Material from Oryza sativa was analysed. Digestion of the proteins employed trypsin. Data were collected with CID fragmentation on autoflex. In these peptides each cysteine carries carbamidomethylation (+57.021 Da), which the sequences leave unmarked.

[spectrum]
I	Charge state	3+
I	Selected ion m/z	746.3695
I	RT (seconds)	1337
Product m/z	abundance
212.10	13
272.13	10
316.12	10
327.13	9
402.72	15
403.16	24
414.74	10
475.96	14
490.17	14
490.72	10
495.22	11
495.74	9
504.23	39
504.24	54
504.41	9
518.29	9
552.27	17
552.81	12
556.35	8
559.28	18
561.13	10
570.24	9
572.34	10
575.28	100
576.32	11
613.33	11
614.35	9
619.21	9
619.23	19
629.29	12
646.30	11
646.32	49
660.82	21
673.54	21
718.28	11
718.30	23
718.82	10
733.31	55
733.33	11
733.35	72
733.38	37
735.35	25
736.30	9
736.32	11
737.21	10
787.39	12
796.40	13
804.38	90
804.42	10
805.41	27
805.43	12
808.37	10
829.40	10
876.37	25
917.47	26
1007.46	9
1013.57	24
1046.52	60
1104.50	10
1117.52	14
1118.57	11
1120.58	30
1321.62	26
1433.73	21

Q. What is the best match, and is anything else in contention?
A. EYQSEVASLIAELASAAAEER
ID confidence: very high, 99%
Next best: -

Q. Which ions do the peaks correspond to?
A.
| m/z | ion |
|---|---|
| 504.24 | y4 |
| 575.28 | y5 |
| 646.32 | y6 |
| 733.35 | y7 |
| 804.38 | y8 |
| 917.47 | y9 |
| 1046.52 | y10 |
| 559.28 | y11(2+) |
| 736.32 | b6 |
| 1007.46 | b9 |
| 1120.58 | b10 |
| 1433.73 | b13 |
| 629.29 | y6-17 |
| 403.16 | b3-18 |
| 619.23 | b5-18 |
| 718.30 | b6-18 |
| 876.37 | b8-18 |
| 272.13 | int. AAE |

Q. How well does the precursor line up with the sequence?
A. Compared with the calculated m/z (746.3693), the error amounts to +0.3 ppm.